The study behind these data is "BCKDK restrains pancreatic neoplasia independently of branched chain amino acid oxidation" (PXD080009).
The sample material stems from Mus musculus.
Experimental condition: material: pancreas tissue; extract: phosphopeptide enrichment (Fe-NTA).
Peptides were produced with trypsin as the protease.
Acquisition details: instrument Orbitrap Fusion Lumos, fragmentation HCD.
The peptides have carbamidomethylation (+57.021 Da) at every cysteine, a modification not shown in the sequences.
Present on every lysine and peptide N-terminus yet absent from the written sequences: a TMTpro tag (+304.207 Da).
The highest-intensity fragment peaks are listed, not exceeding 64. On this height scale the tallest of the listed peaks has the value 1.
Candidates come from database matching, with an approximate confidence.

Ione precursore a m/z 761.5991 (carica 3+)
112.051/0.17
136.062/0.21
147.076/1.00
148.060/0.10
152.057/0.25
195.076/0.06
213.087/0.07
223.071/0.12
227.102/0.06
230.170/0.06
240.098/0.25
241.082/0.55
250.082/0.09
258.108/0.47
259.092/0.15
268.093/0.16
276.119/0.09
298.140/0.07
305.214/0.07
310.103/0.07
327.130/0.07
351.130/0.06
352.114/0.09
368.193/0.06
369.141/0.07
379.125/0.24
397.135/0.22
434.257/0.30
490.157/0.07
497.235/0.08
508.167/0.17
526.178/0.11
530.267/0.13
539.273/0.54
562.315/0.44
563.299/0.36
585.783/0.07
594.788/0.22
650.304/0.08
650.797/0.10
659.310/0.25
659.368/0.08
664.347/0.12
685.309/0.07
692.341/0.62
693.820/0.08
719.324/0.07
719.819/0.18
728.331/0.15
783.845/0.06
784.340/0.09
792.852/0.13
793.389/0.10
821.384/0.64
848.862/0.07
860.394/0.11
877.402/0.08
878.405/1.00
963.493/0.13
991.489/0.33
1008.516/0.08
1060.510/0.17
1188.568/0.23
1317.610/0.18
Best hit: EEEEGIS[Phospho]QES[Phospho]S[Phospho]EEEQ (confidence 98%)
Chemical formula: C75[13C]7H131N18[15N]2O49P3; Theoretical neutral mass: 2281.7762 Da; Explained intensity: 48%
Annotated peaks: 147.076 y(1), 258.108 y(2)-H2O, 259.092 y(2)-NH3, 276.119 y(2), 305.214 tag ion, 434.257 b(1), 563.299 b(2), 664.347 a(3), 692.341 b(3), 793.389 a(4), 821.384 b(4), 860.394 b(5)-H2O, 878.405 b(5), 963.493 a(6), 991.489 b(6), 1060.510 b(7)-H3PO4, 1188.568 b(8)-H3PO4, 1317.610 b(9)-H3PO4